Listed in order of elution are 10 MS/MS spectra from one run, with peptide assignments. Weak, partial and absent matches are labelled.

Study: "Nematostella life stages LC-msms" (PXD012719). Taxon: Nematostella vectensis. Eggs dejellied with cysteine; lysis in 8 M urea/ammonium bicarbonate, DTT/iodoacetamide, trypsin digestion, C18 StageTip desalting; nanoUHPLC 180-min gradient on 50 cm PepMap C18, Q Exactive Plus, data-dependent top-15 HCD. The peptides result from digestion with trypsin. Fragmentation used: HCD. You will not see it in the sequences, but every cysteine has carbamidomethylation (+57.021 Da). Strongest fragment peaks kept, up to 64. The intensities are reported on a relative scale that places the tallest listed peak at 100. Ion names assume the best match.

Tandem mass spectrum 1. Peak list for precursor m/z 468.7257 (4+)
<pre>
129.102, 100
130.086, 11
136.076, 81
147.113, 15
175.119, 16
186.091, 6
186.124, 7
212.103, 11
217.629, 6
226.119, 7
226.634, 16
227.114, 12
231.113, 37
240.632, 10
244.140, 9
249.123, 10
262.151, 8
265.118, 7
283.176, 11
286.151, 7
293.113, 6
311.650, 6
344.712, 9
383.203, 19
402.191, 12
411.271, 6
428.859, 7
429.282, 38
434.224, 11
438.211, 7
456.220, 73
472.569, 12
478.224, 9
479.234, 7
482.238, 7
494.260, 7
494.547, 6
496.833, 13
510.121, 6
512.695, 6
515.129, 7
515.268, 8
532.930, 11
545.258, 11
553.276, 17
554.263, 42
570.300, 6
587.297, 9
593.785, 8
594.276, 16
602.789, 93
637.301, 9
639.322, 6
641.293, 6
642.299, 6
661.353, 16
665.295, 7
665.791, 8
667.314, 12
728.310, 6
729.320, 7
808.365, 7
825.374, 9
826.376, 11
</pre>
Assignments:
175.12	y1
262.15	y2
482.24	y4
554.26	y9^2
602.79	y10^2
402.19	y10^3
244.14	b2
456.22	b4
553.28	b5
667.31	b6
545.26	y9-18^2
593.79	y10-18^2
594.28	y10-17^2
227.11	b2-17
438.21	b4-18
639.32	a6
212.10	int. PN
286.15	int. RE
383.20	int. PRE
136.08	imm(Y)
Possible identities:
1) SRPDPNPPREENGYSR picked at isotope +1 (prob. 99%)
Modified residues: none | Theoretical neutral mass: 1869.8718 Da | Matched intensity: 47%

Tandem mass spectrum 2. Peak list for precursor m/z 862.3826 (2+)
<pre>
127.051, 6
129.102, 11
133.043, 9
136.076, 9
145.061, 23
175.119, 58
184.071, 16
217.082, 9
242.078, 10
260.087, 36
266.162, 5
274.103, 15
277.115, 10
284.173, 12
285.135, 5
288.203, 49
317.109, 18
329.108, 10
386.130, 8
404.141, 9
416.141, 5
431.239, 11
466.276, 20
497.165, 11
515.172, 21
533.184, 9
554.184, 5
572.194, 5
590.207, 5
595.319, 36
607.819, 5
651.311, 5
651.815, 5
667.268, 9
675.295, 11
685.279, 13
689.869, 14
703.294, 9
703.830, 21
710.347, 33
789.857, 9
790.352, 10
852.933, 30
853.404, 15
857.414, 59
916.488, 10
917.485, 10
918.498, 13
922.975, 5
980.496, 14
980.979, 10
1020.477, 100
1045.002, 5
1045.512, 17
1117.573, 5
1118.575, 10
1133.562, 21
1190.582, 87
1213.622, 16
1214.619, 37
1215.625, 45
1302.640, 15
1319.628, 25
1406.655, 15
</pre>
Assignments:
175.12	y1
466.28	y3
595.32	y4
710.35	y5
857.41	y6
1020.48	y7
1133.56	y8
1190.58	y9
1319.63	y10
1406.66	y11
703.83	y11^2
789.86	y13^2
145.06	b2
317.11	b4
404.14	b5
533.18	b6
590.21	b7
703.29	b8
651.31	y10-18^2
127.05	b2-18
184.07	b3-18
386.13	b5-18
515.17	b6-18
572.19	b7-18
685.28	b8-18
675.30	a8
217.08	int. SE
242.08	int. SGD-18
260.09	int. SGD
274.10	int. SEG
136.08	imm(Y)
651.82	y10-18^2 M+1
790.35	y13^2 M+1
Possible identities:
1) GSGDSEGLYFDEYKR picked at isotope +1 (prob. 99%)
Modified residues: none | Theoretical neutral mass: 1721.7533 Da | Matched intensity: 63%

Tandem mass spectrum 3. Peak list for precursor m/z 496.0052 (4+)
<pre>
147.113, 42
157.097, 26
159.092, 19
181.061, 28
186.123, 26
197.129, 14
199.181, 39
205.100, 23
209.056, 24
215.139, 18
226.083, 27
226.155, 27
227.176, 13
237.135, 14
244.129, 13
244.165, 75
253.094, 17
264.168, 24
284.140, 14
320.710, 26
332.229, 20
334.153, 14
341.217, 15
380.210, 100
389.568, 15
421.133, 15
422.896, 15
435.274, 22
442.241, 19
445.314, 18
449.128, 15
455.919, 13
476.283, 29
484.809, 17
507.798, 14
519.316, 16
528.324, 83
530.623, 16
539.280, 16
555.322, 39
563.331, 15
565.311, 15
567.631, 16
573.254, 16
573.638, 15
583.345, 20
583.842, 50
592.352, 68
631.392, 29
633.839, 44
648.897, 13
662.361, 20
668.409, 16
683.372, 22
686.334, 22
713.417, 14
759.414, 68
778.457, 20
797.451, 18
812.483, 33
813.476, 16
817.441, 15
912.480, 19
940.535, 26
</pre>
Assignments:
147.11	y1
332.23	y3
445.31	y4
631.39	y5
778.46	y6
507.80	y8^2
565.31	y9^2
633.84	y10^2
422.90	y10^3
683.37	y11^2
455.92	y11^3
226.08	b2-18
159.09	imm(W)
Possible identities:
1) ENEELVHDVHFWIGKK picked at isotope +1 (prob. 99%)
Modified residues: none | Theoretical neutral mass: 1978.9901 Da | Matched intensity: 18%

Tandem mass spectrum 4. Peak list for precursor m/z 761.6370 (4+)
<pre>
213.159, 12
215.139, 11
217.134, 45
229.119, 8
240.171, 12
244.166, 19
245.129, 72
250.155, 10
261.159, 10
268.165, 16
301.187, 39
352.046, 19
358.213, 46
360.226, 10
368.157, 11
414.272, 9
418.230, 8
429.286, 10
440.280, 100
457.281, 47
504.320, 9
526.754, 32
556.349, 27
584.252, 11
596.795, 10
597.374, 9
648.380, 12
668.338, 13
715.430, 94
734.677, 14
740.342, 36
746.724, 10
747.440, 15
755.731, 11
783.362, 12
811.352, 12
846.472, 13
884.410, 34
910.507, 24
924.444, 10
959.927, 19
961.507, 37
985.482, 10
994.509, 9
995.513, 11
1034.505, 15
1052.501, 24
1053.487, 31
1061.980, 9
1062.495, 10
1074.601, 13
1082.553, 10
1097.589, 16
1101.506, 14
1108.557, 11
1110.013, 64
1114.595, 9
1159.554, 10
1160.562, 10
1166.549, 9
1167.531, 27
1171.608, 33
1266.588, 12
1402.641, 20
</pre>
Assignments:
301.19	y3
668.34	y6
783.36	y7
884.41	y8
1052.50	y10
526.75	y10^2
1166.55	y11
1110.01	y20^2
740.34	y20^3
1159.55	y21^2
268.17	b3
995.51	b18^2
1101.51	y20-17^2
250.16	b3-18
240.17	a3
358.21	int. LPF
360.23	int. FIV
368.16	int. THE
457.28	int. PFIV
556.35	int. PFIVV
Possible identities:
1) GPLPFIVVPPGHYCVIENPATDTHEPGK picked at isotope +2 (prob. 90%)
Modified residues: only the fixed ones | Theoretical neutral mass: 3040.5117 Da | Matched intensity: 35%

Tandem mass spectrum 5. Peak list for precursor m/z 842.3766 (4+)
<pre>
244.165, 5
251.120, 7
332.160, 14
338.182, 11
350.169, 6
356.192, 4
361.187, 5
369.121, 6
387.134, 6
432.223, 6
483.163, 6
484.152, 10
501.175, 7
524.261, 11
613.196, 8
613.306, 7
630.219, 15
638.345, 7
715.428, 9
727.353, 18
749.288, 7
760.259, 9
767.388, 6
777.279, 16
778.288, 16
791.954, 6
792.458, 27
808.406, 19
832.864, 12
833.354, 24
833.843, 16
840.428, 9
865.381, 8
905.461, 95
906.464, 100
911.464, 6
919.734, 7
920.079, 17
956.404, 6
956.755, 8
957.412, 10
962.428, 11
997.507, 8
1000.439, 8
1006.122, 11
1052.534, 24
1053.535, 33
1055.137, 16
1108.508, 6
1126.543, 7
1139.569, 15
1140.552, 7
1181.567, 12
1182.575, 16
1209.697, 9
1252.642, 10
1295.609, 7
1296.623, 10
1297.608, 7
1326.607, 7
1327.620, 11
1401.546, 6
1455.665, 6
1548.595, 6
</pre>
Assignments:
338.18	y2
613.31	y5
727.35	y6
840.43	y7
911.46	y8
1139.57	y10
1252.64	y11
808.41	y14^2
1297.61	y23^2
865.38	y23^3
919.73	y24^3
962.43	y25^3
1006.12	y26^3
1055.14	y27^3
350.17	b3
524.26	y4-18
332.16	b3-18
Possible identities:
1) TTFMQYDSDRSGTMEPHELNNALNAFGYR picked at isotope +1 (prob. 70%)
2) TTFMQ(deam)YDSDRSGTMEPHELNNALNAFGYR (prob. 20%)
A deamidated peptide is hard to tell from a heavier isotope of the unmodified one.

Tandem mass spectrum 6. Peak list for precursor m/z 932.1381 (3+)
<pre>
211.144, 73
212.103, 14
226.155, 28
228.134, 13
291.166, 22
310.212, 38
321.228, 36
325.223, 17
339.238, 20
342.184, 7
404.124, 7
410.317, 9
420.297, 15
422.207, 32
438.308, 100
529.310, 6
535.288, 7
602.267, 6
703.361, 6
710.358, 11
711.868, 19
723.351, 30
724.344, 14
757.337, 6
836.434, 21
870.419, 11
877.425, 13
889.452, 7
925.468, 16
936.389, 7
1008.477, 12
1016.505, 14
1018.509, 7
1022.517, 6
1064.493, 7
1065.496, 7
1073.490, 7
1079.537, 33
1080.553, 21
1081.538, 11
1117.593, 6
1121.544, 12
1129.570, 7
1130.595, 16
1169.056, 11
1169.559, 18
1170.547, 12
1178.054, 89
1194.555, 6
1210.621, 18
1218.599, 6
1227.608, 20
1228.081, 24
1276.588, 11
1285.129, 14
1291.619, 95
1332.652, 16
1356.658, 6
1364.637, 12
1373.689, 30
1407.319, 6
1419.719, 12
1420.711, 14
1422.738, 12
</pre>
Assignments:
291.17	y3
422.21	y4
535.29	y5
723.35	y7
836.43	y8
1022.52	y9
1079.54	y10
1194.56	y11
1291.62	y12
1419.72	y13
710.36	y13^2
877.43	y16^2
1178.05	y21^2
1332.65	y24^2
226.16	b2
339.24	b3
438.31	b4
1210.62	b11
1373.69	b12
1129.57	b20^2
1169.06	y21-18^2
321.23	b3-18
420.30	b4-18
211.14	b4-17^2
1356.66	b12-17
925.47	precursor-18^3
310.21	int. PIV
342.18	int. PLM
602.27	int. PLMME
1169.56	y21-18^2 M+1
1420.71	y13 M+1
Possible identities:
1) KPIVPLMMENGYKPDGWLGMIMGSK picked at isotope +2 (prob. 99%)
Modified residues: none | Theoretical neutral mass: 2791.3933 Da | Matched intensity: 69%

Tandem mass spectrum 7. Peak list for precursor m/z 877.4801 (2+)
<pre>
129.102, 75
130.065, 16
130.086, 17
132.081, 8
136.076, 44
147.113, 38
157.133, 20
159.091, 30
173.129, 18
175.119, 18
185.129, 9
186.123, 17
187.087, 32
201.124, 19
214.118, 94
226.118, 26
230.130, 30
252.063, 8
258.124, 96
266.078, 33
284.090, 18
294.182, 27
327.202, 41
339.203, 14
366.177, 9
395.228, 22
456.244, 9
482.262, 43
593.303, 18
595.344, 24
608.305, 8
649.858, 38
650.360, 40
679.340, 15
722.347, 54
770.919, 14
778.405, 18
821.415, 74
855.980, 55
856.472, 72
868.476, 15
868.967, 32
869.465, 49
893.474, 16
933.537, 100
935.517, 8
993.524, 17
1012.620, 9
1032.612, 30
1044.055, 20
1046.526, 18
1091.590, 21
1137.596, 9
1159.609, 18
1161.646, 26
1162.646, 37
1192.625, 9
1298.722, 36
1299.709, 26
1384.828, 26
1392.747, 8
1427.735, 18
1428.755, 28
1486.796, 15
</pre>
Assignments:
147.11	y1
294.18	y2
395.23	y3
482.26	y4
595.34	y5
933.54	y8
1032.61	y9
1161.65	y10
649.86	y11^2
770.92	y13^2
214.12	b2
327.20	b3
456.24	b4
593.30	b5
722.35	b6
821.42	b7
1046.53	b9
1159.61	b10
129.10	y1-18
130.09	y1-17
186.12	a2
868.48	precursor-18^2
868.97	precursor-17^2
173.13	int. LS-28
201.12	int. LS
226.12	int. PQ
339.20	int. PQI
366.18	int. HEV
650.36	y11^2 M+1
869.47	precursor-17^2 M+1
Possible identities:
1) (carb)-AVIEHEVPQILSTFK (prob. 80%)

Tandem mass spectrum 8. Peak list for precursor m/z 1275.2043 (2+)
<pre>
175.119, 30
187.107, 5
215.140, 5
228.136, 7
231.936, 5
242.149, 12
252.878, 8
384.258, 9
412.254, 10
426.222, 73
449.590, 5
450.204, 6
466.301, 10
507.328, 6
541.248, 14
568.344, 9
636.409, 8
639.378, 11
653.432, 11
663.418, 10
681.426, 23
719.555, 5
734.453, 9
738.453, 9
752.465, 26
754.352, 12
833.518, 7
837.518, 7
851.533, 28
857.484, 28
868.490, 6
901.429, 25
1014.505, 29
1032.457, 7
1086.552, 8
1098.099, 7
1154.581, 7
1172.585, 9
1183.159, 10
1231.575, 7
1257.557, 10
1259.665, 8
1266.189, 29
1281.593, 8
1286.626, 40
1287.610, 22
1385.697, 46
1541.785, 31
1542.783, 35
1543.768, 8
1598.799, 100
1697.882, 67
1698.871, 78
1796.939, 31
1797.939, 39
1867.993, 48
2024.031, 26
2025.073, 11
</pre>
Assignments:
175.12	y1
426.22	y4
541.25	y5
754.35	y7
901.43	y8
1014.51	y9
1172.59	y11
1286.63	y12
1385.70	y13
1541.79	y15
1598.80	y16
1697.88	y17
1796.94	y18
1867.99	y19
2024.03	y21
242.15	b3
412.25	b5
681.43	b8
752.47	b9
851.53	b10
1154.58	y11-18
507.33	b6-18
663.42	b8-18
734.45	b9-18
833.52	b10-18
384.26	a5
653.43	a8
1266.19	precursor-17^2
228.14	int. GLG
1542.78	y15 M+1
1698.87	y17 M+1
1797.94	y18 M+1
Possible identities:
1) LAGLGLGVAVVGGVVNSALFNVDGGHR picked at isotope +1 (prob. 99%)
Modified residues: none | Theoretical neutral mass: 2547.3922 Da | Matched intensity: 80%

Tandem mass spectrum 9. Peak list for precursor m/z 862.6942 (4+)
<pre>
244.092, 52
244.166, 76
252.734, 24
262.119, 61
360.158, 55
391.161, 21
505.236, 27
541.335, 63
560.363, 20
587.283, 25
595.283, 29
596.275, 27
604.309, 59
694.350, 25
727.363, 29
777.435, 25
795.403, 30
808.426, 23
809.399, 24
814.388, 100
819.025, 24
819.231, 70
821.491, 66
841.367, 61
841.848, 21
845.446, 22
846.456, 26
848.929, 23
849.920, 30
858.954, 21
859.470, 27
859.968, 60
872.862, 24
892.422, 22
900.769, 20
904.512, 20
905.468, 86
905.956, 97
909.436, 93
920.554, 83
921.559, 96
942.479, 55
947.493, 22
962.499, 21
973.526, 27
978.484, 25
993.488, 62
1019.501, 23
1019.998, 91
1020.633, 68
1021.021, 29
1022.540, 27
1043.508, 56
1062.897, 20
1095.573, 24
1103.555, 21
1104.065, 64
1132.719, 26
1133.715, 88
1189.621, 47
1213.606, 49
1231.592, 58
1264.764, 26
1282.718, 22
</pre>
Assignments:
595.28	y5
694.35	y6
795.40	y7
909.44	y8
1022.54	y9
814.39	b7
848.93	b15^2
905.47	b16^2
1019.50	b18^2
1103.56	b20^2
892.42	y8-17
1020.00	b18^2 M+1
1104.07	b20^2 M+1
Possible identities:
1) DFTEHLAGAMWRPAIIPMPAFAINTVFGSER picked at isotope +2 (prob. 90%)
Modified residues: none | Theoretical neutral mass: 3444.7111 Da | Matched intensity: 23%

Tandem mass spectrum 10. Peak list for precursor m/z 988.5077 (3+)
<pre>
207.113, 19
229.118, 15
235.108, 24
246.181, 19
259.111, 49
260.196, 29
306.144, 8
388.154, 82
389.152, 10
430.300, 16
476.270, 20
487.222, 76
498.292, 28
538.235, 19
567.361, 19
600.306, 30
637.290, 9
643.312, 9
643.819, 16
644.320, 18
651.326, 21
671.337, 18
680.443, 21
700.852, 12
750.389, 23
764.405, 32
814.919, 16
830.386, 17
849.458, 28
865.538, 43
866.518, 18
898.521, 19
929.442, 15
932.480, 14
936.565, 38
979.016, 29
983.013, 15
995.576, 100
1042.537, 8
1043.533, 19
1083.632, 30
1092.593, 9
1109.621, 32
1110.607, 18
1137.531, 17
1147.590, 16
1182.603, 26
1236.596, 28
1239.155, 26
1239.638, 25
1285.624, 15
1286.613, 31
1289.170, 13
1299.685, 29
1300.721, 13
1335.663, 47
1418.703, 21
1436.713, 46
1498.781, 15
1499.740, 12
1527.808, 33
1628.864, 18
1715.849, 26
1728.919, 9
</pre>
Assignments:
246.18	y2
430.30	y4
567.36	y5
680.44	y6
865.54	y8
936.57	y9
1083.63	y10
1299.69	y12
1527.81	y14
764.41	y14^2
1628.86	y15
814.92	y15^2
1182.60	y22^2
1239.16	y23^2
259.11	b2
388.15	b3
487.22	b4
600.31	b5
671.34	b6
929.44	b8
1137.53	b10
1236.60	b11
1335.66	b12
1436.71	b13
1418.70	b13-18
229.12	int. VE
Possible identities:
1) (fo)-MVEVLAEEAHVVTPMSEFAGQIHAIVK (prob. 80%)